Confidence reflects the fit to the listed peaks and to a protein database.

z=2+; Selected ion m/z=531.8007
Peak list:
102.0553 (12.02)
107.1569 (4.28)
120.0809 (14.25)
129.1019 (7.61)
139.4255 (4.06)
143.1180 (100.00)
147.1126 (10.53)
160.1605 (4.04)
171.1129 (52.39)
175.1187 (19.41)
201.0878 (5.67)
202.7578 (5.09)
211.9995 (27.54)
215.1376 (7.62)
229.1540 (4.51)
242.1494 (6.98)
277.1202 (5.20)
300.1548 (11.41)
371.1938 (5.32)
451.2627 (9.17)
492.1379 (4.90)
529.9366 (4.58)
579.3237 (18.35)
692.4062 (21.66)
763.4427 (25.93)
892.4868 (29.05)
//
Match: GLEAIQYLR
Confidence: very strong, 99%
Alternatives: nothing close
Mods: none; Precursor error: -0.1 ppm; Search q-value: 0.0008; Protein: 2-oxoglutarate dehydrogenase E1 component (odhA, P23129); Protein positions: 139-147; Neutral mass: 1061.587 Da; Cleavage: one end was not made by the enzyme; Order taken from the database: G1-L2, Y7-L8
Identified fragments: 102.06 [imm E], 143.12 [a2], 171.11 [b2], 175.12 [y1], 201.09 [int(EA)], 242.15 [int(IQ)], 300.15 [b3], 371.19 [b4], 451.26 [y3], 579.32 [y4], 692.41 [y5], 763.44 [y6], 892.49 [y7]

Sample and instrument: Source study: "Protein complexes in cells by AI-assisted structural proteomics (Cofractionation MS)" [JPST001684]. This one is from Bacillus subtilis subsp. subtilis str. 168. Sample conditions: strain: 168. Protein cleavage by trypsin. The data come from Q Exactive.